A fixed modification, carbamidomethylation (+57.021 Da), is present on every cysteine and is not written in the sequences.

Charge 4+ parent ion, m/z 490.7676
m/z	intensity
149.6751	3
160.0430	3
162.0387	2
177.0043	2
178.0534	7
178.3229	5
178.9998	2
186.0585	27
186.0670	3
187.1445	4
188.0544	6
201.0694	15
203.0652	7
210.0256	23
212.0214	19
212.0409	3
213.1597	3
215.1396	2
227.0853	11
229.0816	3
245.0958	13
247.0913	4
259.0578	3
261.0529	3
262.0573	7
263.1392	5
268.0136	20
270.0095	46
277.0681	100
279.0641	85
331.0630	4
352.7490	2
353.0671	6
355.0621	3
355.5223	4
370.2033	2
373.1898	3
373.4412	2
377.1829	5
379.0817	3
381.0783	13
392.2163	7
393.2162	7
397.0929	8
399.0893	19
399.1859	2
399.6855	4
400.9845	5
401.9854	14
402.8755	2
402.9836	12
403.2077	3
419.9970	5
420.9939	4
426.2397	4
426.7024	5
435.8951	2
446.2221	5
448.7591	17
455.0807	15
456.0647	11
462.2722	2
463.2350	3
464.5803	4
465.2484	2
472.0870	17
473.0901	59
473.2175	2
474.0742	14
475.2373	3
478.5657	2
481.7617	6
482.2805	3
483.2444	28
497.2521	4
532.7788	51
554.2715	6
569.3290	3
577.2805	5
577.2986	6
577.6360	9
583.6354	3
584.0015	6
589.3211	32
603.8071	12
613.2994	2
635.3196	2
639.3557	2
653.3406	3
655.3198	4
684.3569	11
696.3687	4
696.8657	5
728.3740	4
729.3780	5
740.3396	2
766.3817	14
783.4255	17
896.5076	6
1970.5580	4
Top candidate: LVEAGVDVLVIDTAHGHSK (probable)
Formula: C86H142N24O28
Intensity explained: 18%
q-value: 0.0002
Protein: Inosine-5'-monophosphate dehydrogenase (guaB, P65169)
Taxon: Staphylococcus aureus
Measured neutral mass: 1959.041 Da
Stretches of unproven order: L1-V2, E3-V6, D12-K19
Assignments: {"y8^2+": 426.7024, "y9^2+": 483.2444, "y10^2+": 532.7788, "y10^3+": 355.5223, "y11^2+": 589.3211, "y11^3+": 393.2162, "y12^3+": 426.2397, "y13^2+": 696.3687, "y13^3+": 464.5803, "b2": 213.1597, "b6": 569.3290, "b7": 684.3569, "b8": 783.4255, "b9": 896.5076, "y13^2+ isotope": 696.8657}

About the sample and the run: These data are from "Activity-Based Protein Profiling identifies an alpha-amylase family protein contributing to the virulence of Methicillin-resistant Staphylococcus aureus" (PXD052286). The sample is from Staphylococcus aureus. Activity-based protein profiling was used to find active retaining glycosidases in methicillin-resistant Staphylococcus aureus as possible drug targets. Live USA300 JE2 cells were labelled with a cocktail of three biotinylated glycosidase probes or with DMSO vehicle, in three biological replicates, and the probe-bound proteins were enriched on streptavidin and identified by LC-MS/MS. Candidate enzymes were then tested by CRISPRi silencing for growth, biofilm formation and virulence. The sample: strain: USA300 JE2; material: cells; medium: tryptic soy agar with 100 mM MgCl2; time: 24 h growth; extract: streptavidin enrichment of probe-labelled proteins. Proteolysis was carried out with trypsin. Instrument: LTQ Orbitrap (fragmentation by CID).